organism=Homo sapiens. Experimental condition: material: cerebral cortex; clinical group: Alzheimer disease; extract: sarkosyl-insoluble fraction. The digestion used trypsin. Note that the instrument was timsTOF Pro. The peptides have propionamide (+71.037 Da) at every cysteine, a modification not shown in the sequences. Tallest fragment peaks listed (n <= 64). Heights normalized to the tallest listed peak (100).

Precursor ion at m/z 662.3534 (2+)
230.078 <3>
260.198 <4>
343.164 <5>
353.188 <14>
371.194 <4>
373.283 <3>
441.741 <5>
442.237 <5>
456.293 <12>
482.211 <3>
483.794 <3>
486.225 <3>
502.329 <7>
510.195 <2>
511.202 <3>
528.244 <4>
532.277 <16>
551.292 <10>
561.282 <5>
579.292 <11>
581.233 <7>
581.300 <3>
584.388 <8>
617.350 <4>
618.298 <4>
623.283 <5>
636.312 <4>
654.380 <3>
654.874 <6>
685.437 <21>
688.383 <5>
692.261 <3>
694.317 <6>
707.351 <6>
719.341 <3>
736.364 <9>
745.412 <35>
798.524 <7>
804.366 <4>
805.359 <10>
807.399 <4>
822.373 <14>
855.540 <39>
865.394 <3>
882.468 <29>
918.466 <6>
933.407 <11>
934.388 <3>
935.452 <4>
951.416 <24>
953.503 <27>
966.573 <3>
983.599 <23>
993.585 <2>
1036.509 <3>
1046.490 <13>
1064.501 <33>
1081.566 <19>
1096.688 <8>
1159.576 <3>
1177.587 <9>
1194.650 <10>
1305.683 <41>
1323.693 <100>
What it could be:
1) ELQAHGADELLK (prob. 99%)
Modifications: none
Mass error: +7.0 ppm
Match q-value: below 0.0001
Protein: Actin-related protein 2/3 complex subunit 2 (ARPC2, O15144)
Location: 66-77
Species: Homo sapiens
Neutral mass: 1322.692 Da
Interpreted peaks:
1323.693 → p
745.412 → y7
1064.501 → b10
882.468 → y8
953.503 → y9
951.416 → b9
1081.566 → y10
532.277 → y10-H2O(2+)
822.373 → b8
353.188 → b3-H2O
1046.490 → b10-H2O
579.292 → b5
933.407 → b9-H2O
805.359 → b8-NH3
1194.650 → y11
551.292 → a5
1177.587 → b11
502.329 → y4
707.351 → b7
442.237 → b4
441.741 → y8(2+)
561.282 → b5-H2O
688.383 → y6
617.350 → y5
618.298 → b6-H2O
260.198 → y2
804.366 → b8-H2O
636.312 → b6
371.194 → b3
1036.509 → a10
1159.576 → b11-H2O
934.388 → b9-NH3
373.283 → y3